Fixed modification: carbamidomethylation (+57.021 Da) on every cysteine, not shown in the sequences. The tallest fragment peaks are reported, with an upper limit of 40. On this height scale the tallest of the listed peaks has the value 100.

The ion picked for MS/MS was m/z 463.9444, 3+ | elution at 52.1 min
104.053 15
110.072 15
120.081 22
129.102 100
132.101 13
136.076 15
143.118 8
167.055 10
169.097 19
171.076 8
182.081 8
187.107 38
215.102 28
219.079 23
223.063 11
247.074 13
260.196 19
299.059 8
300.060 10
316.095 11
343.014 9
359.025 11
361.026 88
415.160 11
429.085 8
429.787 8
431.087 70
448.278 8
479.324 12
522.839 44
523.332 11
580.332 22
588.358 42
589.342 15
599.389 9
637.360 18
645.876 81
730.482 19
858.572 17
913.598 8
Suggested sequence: VDMSVKTKIQKL
Est. probability: 0.99
Elemental formula: C61H112N16O18S; Matched intensity: 44%; Bonds covered: 8 of 11; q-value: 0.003; Protein: ATP synthase peripheral stalk subunit OSCP, mitochondrial (ATP5PO, P48047); Location: 194-205; Species: Homo sapiens; Precursor neutral mass: 1388.811 Da; Residues the ladder does not order: T7-Q10
Fragment ions: {"y1": 132.101, "y2": 260.196, "y6": 730.482, "y7": 858.572, "y7²⁺": 429.787, "y8²⁺": 479.324, "y9²⁺": 522.839, "y10²⁺": 588.358, "y11²⁺": 645.876, "b2": 215.102, "y11-NH3²⁺": 637.360, "b4-H2O": 415.160, "a2": 187.107, "internal MS": 219.079, "internal DM": 247.074, "imm(M)": 104.053}

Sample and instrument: This sample is of Homo sapiens origin. Sample conditions: material: prefrontal cortex, sarkosyl-insoluble filament extract; clinical group: FTLD-TDP type C; extract: sarkosyl-insoluble, chymotrypsin digest; fraction: 5. Peptides were generated by digestion with chymotrypsin. Fragmentation was carried out by HCD, with Q Exactive Plus as the instrument.